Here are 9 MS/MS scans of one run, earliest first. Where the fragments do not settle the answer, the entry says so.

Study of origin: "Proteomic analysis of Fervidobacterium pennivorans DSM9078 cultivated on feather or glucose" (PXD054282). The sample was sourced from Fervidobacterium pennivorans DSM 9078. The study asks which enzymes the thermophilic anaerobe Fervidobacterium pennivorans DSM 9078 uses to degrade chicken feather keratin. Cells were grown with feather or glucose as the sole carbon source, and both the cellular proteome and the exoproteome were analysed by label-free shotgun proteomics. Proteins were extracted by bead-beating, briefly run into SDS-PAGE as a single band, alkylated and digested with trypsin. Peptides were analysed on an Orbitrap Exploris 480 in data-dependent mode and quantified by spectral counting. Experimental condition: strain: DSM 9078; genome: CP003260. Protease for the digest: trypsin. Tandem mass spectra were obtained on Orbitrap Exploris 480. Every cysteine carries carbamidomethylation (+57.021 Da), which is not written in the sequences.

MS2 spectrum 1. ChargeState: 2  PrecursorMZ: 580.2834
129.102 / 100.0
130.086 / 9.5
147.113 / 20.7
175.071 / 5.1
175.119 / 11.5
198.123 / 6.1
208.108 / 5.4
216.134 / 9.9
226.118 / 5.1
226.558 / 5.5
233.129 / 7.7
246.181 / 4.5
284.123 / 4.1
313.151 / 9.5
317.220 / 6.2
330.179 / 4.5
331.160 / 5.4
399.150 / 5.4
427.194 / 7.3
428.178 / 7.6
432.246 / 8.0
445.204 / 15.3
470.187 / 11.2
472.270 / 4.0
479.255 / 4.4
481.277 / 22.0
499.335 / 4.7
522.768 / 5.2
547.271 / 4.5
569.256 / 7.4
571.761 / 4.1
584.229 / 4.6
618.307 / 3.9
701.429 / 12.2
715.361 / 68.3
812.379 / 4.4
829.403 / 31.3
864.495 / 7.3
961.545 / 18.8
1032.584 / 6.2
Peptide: DSKNPADDAVK (confident, 99%)
Taxon: Fervidobacterium pennivorans
Cleavage: one end was not made by the enzyme
Residues the ladder does not order: none
Peak labels:
129.102,y1-18
130.086,y1-17
147.113,y1
175.071,a2
198.123,int. SK-18
216.134,int. SK
246.181,y2
284.123,int. PAD
313.151,b3-18
317.220,y3
330.179,int. SKN
331.160,b3
399.150,int. PADD
427.194,b4-18
428.178,b4-17
432.246,y4
445.204,b4
470.187,int. PADDA
479.255,y9^2
522.768,y10^2
547.271,y5
569.256,int. PADDAV
618.307,y6
715.361,y7
812.379,y8-17
829.403,y8

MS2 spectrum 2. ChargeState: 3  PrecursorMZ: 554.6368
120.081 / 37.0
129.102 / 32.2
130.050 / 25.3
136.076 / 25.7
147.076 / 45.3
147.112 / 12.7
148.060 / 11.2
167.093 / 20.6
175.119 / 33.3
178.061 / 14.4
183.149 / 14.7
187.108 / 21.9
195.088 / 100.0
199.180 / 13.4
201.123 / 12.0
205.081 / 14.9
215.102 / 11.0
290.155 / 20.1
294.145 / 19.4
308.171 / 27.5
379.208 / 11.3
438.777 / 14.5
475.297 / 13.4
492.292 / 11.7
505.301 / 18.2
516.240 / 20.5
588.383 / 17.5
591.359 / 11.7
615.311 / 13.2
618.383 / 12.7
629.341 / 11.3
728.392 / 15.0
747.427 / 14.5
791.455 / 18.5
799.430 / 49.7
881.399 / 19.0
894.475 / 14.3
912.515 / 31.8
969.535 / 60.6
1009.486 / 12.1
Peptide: GHPIPDENTLIATKR (fairly confident, 90%)
Taxon: Fervidobacterium pennivorans
Cleavage: one end was not made by the enzyme
Residues the ladder does not order: G1-H2, P3-I4, P5-L10, A12-K14
Peak labels:
167.093,a2
175.119,y1
195.088,b2
475.297,y4
588.383,y5
629.341,y11^2

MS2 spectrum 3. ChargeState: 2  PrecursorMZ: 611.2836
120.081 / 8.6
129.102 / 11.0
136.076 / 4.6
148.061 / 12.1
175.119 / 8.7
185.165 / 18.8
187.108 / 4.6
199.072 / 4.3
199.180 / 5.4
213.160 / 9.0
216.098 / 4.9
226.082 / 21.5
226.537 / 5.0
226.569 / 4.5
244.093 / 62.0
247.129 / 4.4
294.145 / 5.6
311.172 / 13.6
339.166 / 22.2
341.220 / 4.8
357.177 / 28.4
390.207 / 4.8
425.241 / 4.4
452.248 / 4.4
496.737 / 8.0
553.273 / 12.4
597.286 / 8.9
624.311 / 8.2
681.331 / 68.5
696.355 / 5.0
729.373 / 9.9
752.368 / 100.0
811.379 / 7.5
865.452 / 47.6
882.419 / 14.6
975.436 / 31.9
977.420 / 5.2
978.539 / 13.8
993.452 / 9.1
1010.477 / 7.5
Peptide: MVRDLNMDVE (leaning, 65%); alternatively another sequence or form (doubtful, 35%)
Peak labels:
148.061,y1
247.129,y2
729.373,b6
975.436,b8

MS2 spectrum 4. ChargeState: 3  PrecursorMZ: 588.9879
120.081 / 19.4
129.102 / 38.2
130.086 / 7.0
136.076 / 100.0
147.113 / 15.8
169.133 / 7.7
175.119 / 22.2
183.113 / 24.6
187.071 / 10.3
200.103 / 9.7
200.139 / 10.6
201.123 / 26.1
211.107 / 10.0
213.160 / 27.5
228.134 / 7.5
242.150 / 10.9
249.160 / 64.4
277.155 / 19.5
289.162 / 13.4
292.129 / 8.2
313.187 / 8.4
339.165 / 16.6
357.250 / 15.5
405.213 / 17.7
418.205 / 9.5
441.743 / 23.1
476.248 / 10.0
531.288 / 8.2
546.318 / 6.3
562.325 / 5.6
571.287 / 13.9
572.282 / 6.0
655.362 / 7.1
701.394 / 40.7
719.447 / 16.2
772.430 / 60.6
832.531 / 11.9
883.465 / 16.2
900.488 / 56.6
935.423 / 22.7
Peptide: EVQVGEYQIYAKPLK (fairly confident, 90%)
Taxon: Fervidobacterium pennivorans
Cleavage: one end was not made by the enzyme
Residues the ladder does not order: E1-V4, G5-E6, Y7-Q8, Y10-K12, P13-L14
Peak labels:
129.102,y1-18
130.086,y1-17
136.076,immonium Y
147.113,y1
201.123,a2
211.107,b2-18
339.165,b3-18
357.250,y3
405.213,int. YQI
476.248,int. QIYA
562.325,y9^2
655.362,y11^2
719.447,y6
832.531,y7

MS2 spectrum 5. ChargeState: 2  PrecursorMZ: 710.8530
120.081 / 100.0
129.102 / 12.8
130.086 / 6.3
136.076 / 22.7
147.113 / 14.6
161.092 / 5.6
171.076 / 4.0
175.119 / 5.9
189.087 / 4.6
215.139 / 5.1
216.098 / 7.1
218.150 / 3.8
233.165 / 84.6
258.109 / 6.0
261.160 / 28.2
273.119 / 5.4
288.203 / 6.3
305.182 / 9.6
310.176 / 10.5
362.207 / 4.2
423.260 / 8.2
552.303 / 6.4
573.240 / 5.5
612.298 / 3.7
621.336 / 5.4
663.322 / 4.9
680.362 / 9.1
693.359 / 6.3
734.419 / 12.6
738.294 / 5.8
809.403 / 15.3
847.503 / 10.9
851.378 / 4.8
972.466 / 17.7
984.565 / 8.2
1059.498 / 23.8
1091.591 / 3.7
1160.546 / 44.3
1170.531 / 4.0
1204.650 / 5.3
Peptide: FLTSYEQQ(+0.98)LYK (fairly confident, 95%)
Taxon: Fervidobacterium pennivorans
Residues the ladder does not order: F1-L2
Peak labels:
120.081,immonium F
129.102,y1-18
130.086,y1-17
136.076,immonium Y
147.113,y1
161.092,int. TS-28
171.076,int. TS-18
189.087,int. TS
215.139,int. LT
233.165,a2
258.109,int. EQ
261.160,b2
310.176,y2
362.207,b3
423.260,y3
552.303,y4
612.298,b5
680.362,y5
809.403,y6
972.466,y7
1059.498,y8
1160.546,y9

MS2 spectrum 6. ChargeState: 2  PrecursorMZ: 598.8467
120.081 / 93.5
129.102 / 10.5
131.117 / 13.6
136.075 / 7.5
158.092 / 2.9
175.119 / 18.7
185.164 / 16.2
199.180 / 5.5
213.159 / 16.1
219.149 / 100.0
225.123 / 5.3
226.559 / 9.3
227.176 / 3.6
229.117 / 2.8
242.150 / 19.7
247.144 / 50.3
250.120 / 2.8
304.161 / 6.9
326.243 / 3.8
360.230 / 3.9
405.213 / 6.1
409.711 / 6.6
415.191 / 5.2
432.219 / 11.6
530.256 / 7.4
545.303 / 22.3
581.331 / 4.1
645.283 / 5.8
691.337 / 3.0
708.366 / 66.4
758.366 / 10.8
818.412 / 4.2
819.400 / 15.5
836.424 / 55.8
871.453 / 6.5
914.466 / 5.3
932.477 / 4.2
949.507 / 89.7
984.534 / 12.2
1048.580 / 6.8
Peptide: IVLLIDERPE (fairly confident, 85%); alternatively another sequence or form (doubtful, 15%)
Taxon: Fervidobacterium pennivorans
Cleavage: one end was not made by the enzyme
Residues the ladder does not order: I1-V2, E7-E10
Peak labels:
185.164,a2
213.159,b2
326.243,b3
530.256,y4
645.283,y5
758.366,y6
871.453,y7
984.534,y8

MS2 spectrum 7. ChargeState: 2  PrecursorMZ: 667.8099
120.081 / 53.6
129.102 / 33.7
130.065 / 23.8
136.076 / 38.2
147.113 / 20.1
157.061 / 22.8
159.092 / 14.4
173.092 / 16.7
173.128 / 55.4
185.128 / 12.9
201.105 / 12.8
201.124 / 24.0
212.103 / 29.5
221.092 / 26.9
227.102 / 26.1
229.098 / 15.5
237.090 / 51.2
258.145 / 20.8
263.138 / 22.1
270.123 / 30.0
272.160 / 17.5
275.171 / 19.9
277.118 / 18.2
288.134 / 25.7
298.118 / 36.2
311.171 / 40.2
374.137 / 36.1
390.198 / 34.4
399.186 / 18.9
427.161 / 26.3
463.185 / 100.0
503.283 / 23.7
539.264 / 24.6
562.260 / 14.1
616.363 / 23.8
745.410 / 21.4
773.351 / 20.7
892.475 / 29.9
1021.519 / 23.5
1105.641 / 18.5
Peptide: YGLPMPNVPEM(+15.99)A (fairly confident, 85%); alternatively another sequence or form (doubtful, 15%)
Taxon: Fervidobacterium pennivorans
Cleavage: one end was not made by the enzyme
Residues the ladder does not order: Y1-G2, L3-V8, P9-E10, M11-A12
Peak labels:
136.076,immonium Y
173.092,y2-64
221.092,b2
237.090,y2
311.171,int. PNV
374.137,int. PEM(+15.99)
399.186,y4-64
463.185,y4
539.264,int. PMPNV

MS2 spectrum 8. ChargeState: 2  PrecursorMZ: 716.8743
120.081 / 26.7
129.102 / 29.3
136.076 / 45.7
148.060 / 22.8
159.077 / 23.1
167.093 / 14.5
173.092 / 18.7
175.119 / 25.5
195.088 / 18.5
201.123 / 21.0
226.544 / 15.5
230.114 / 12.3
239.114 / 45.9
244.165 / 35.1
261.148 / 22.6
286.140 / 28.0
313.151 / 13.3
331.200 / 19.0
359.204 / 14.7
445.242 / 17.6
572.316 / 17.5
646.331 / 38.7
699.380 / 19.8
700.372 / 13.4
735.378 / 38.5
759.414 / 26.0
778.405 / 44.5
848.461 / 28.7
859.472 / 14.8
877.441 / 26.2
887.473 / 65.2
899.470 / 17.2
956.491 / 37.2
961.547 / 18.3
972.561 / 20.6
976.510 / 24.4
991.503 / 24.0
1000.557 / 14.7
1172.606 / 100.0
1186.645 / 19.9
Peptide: FRINDLQLGDIE (confident, 99%)
Taxon: Fervidobacterium pennivorans
Cleavage: one end was not made by the enzyme
Residues the ladder does not order: F1-D5, G9-D10
Peak labels:
120.081,immonium F
148.060,y1
286.140,int. LGD
646.331,b5
759.414,b6
859.472,a7
887.473,b7
972.561,a8
1000.557,b8
1172.606,b10

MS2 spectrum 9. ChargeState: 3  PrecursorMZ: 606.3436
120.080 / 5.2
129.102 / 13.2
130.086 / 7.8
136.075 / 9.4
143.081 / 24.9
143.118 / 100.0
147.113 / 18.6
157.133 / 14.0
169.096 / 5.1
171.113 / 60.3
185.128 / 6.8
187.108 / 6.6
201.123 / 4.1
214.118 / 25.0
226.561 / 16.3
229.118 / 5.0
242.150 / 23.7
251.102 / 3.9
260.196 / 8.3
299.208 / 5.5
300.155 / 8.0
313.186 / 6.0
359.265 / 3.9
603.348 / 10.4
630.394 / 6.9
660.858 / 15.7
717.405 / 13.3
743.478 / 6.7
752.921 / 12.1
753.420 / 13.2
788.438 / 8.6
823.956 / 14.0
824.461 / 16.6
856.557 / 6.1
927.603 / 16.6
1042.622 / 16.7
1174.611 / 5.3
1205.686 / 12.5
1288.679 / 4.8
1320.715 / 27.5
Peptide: AVAAAIN(+0.98)YDALIRDVLK (confident, 99%)
Taxon: Fervidobacterium pennivorans
Residues the ladder does not order: A1-V2, R13-D14
Peak labels:
129.102,y1-18
130.086,y1-17
136.075,immonium Y
143.081,int. AA
143.118,a2
147.113,y1
157.133,int. AI-28
171.113,b2
185.128,int. AI
201.123,int. IN(+0.98)-28
214.118,int. AAA
229.118,int. IN(+0.98)
242.150,b3
260.196,y2
300.155,int. AIN(+0.98)
313.186,b4
359.265,y3
603.348,y10^2
630.394,y5
660.858,y11^2
717.405,y12^2
743.478,y6
752.921,y13^2
753.420,y13^2 iso1
788.438,y14^2
823.956,y15^2
824.461,y15^2 iso1
856.557,y7
927.603,y8
1042.622,y9
1205.686,y10
1320.715,y11